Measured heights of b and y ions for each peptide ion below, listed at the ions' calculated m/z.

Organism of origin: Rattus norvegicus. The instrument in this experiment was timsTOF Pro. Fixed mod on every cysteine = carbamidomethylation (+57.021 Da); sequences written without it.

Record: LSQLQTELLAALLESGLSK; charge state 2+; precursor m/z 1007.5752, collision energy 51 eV
(570.325; 100) [b5]
(620.325; 97) [y6]
(491.282; 95) [y5]
(442.266; 85) [b4]
(988.567; 78) [y10]
(1444.826; 64) [y14]
(913.499; 63) [b8]
(733.409; 53) [y7]
(917.530; 53) [y9]
(1101.651; 45) [y11]
(329.182; 35) [b3]
(846.493; 34) [y8]
(800.415; 30) [b7]
(1214.735; 28) [y12]
(671.372; 13) [b6]

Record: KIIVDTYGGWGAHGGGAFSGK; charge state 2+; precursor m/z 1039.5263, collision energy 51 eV
(670.413; 100) [b6]
(833.477; 67) [b7]
(890.498; 60) [b8]
(680.336; 58) [y8]
(569.366; 56) [b5]
(1245.576; 56) [y14]
(888.432; 49) [y10]
(817.395; 48) [y9]
(509.272; 34) [y5]
(945.454; 22) [y11]
(1509.687; 21) [y16]

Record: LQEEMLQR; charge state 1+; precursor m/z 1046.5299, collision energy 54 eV
(676.345; 100) [y5]
(631.276; 99) [b5]
(500.235; 84) [b4]
(805.387; 76) [y6]
(744.360; 74) [b6]
(547.302; 70) [y4]

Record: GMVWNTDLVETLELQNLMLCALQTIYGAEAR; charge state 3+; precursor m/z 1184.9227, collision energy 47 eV
(375.199; 100) [y3]
(666.321; 96) [y6]
(503.257; 82) [y5]
(733.377; 82) [y13 2+]
(855.439; 64) [y15 2+]
(1097.553; 62) [y19 2+]
(1246.577; 61) [b11]
(1121.595; 55) [y10]
(779.405; 46) [y7]
(1033.032; 45) [y18 2+]
(1145.530; 37) [b10]
(1008.511; 35) [y9]
(880.452; 9) [y8]
(1016.487; 9) [b9]